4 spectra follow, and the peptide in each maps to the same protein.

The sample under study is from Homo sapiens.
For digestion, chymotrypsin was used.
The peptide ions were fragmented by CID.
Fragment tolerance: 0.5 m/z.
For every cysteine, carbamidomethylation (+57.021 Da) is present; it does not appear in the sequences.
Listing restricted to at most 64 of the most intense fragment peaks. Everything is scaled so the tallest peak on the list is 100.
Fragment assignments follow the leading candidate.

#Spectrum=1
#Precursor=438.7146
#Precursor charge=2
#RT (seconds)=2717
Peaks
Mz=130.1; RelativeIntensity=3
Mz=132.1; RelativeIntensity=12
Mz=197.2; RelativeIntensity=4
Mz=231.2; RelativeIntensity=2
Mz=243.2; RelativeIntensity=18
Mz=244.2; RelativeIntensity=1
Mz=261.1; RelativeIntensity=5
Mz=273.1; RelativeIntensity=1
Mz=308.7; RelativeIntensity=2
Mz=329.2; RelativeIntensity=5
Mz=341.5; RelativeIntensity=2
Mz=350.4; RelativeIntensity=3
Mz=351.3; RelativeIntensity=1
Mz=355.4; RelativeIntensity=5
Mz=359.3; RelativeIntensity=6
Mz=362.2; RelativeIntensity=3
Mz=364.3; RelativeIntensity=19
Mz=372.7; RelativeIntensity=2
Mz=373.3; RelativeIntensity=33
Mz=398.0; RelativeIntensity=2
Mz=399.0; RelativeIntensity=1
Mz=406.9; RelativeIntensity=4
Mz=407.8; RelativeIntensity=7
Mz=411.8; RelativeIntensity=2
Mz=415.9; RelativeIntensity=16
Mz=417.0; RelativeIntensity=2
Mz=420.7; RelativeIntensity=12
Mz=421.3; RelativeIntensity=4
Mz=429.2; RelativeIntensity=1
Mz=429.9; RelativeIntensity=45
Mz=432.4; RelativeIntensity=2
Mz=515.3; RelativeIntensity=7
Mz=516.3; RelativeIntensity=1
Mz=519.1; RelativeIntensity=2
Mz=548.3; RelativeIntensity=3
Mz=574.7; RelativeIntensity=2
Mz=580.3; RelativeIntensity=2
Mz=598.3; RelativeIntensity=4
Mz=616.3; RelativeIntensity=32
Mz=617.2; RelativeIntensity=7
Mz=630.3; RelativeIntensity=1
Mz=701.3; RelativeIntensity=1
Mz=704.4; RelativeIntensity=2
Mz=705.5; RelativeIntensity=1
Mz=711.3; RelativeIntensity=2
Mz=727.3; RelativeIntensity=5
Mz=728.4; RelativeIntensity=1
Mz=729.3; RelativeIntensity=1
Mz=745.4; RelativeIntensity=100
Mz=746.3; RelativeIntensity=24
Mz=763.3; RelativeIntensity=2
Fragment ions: y1 at 132.1 | y2-H2O at 243.2 | y2 at 261.1 | b3 at 329.2 | y3 at 362.2 | b6-H2O++ at 364.3 | b6++ at 373.3 | parent-H2O++ at 429.9 | b4 at 515.3 | b4 isotope at 516.3 | y4 at 548.3 | b5-H2O at 598.3 | b5 at 616.3 | b5 isotope at 617.2 | b6-H2O at 727.3 | b6 at 745.4 | b6 isotope at 746.3
Call: DGRWTEL
Match confidence: secure
Other candidates: -

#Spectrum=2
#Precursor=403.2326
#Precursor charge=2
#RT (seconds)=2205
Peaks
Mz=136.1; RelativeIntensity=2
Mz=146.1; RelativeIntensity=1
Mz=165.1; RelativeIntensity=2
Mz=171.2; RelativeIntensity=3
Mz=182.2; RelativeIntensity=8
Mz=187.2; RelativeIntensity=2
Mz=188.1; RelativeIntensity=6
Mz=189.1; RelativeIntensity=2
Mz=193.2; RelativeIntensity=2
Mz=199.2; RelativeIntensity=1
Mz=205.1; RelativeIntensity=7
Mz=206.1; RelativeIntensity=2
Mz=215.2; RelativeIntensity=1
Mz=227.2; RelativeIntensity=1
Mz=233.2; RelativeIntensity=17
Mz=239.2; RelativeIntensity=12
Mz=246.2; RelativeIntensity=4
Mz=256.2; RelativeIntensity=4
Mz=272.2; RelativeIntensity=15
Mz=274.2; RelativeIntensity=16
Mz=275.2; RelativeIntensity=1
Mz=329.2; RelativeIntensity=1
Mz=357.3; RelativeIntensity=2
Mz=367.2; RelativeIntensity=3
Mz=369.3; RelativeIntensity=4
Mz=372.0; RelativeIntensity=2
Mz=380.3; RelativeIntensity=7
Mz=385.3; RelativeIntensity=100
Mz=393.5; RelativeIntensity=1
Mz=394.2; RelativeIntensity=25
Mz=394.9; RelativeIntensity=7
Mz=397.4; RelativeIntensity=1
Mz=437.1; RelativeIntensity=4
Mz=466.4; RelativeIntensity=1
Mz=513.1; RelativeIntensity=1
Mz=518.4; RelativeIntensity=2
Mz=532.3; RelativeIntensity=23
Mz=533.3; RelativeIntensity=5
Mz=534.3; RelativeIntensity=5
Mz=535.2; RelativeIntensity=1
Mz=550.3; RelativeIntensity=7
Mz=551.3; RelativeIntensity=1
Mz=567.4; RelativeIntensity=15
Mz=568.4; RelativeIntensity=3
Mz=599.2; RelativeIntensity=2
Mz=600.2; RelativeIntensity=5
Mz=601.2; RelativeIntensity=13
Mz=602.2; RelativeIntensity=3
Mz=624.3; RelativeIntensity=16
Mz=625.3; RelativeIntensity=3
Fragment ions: y1 at 182.2 | y2 or b2-NH3 at 239.2 | b2 at 256.2 | b3 at 369.3 | parent-H2O++ at 394.2 | y4 at 437.1 | y5-H2O at 532.3 | y5-H2O isotope at 533.3 | b5 at 567.4 | b5 isotope at 568.4 | b6 at 624.3 | b6 isotope at 625.3
Call: VRLPTGY
Match confidence: secure
Other candidates: -

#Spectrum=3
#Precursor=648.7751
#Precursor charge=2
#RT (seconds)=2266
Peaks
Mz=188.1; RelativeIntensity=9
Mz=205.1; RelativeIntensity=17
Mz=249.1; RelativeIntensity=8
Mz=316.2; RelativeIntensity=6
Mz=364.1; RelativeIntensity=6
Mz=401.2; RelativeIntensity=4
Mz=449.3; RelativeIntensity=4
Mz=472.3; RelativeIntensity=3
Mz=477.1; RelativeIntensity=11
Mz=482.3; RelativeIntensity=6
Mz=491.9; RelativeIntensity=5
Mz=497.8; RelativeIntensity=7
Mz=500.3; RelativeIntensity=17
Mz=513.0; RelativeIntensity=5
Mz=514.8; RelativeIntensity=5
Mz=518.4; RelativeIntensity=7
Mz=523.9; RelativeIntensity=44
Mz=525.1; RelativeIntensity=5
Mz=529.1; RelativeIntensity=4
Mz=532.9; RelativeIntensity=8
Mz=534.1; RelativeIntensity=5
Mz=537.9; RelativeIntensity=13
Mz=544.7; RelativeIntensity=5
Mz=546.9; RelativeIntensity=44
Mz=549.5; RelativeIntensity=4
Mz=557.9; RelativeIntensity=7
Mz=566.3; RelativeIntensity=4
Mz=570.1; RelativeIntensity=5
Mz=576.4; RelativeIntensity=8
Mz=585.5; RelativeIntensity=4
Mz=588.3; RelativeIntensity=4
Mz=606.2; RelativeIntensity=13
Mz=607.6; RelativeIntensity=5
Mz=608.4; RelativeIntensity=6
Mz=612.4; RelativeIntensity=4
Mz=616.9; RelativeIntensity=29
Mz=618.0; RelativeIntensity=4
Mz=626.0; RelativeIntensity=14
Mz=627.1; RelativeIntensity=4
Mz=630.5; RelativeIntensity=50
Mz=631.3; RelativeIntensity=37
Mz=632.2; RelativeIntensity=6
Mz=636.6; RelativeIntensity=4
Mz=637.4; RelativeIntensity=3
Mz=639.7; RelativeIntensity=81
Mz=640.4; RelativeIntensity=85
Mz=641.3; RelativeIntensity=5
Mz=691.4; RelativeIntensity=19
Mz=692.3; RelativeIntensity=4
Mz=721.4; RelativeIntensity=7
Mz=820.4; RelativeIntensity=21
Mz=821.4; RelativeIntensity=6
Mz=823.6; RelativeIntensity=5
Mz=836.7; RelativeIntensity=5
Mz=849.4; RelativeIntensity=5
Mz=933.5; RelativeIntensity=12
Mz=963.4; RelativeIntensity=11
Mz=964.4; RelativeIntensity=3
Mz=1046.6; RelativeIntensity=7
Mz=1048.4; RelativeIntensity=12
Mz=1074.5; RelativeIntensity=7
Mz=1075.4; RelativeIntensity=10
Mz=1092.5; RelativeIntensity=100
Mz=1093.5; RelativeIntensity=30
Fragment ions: y1-NH3 at 188.1 | y1 at 205.1 | b2 at 249.1 | y2-H2O at 316.2 | b3 at 364.1 | a4 at 449.3 | b4 at 477.1 | b9-H2O++ at 537.9 | b9++ at 546.9 | y4 at 576.4 | b5-H2O at 588.3 | b5 at 606.2 | parent-H2O++ at 639.7 | y5 at 691.4 | y5 isotope at 692.3 | b6 at 721.4 | y6 at 820.4 | b7 at 849.4 | y7 at 933.5 | b8 at 963.4 | b8 isotope at 964.4 | y8 at 1048.4 | b9-H2O at 1074.5 | b9-NH3 at 1075.4 | b9 at 1092.5 | b9 isotope at 1093.5
Call: M[Oxidation]TDLEDKNEW
Match confidence: secure
Other candidates: -

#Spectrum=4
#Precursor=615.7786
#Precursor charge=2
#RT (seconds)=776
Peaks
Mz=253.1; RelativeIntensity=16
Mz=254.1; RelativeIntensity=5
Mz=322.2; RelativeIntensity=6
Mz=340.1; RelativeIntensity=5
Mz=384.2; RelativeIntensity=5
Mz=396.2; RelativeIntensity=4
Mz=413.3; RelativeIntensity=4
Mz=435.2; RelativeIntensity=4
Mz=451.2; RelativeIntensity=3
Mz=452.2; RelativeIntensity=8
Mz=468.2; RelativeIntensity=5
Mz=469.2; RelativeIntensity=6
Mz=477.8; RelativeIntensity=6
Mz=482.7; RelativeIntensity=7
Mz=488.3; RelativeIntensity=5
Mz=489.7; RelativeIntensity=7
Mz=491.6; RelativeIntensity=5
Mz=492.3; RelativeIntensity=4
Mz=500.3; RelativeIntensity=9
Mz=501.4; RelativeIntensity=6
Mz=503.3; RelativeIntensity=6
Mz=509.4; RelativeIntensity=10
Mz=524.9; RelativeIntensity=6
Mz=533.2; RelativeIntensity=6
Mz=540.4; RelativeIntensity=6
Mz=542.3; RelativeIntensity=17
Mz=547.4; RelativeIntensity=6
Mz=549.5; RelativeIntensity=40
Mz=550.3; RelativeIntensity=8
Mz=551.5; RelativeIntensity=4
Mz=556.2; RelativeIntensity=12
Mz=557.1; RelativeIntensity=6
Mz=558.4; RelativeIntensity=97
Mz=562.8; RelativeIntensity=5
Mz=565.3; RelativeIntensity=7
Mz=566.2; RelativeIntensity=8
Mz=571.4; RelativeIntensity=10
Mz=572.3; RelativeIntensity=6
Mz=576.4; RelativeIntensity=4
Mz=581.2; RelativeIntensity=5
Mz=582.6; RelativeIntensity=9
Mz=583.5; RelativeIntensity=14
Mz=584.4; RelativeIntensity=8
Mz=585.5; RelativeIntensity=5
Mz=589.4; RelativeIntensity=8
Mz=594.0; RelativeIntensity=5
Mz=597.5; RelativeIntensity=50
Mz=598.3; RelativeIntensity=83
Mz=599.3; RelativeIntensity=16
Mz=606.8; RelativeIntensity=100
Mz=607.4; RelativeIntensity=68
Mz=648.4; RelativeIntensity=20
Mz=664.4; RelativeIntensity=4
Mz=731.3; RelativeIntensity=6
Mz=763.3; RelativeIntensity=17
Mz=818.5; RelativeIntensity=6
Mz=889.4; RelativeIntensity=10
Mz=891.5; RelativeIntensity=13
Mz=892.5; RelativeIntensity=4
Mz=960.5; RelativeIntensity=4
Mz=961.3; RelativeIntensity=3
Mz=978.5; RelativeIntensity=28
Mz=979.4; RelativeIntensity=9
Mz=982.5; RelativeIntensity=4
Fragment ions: b2 at 253.1 | b3-H2O at 322.2 | b3 at 340.1 | y3 at 435.2 | b4-NH3 at 451.2 | b4 at 468.2 | y8++ at 489.7 | b9++ at 542.3 | y9-H2O++ at 549.5 | y9++ at 558.4 | b5-H2O at 565.3 | b5-NH3 at 566.2 | parent-H2O++ at 606.8 | y5 at 648.4 | y6 at 763.3 | y7 at 891.5 | y7 isotope at 892.5 | y8-H2O at 960.5 | y8 at 978.5 | y8 isotope at 979.4 | b8 at 982.5
Call: DHSKDGRWTE
Match confidence: secure
Other candidates: -

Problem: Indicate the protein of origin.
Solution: Vesicular integral-membrane protein VIP36 (LMAN2, Q12907).

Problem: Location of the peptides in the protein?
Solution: DHSKDGRWTE (189-198), DGRWTEL (193-199), MTDLEDKNEW (227-236), VRLPTGY (245-251).

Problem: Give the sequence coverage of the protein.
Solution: Sequence coverage is 8% (28 of 356 residues).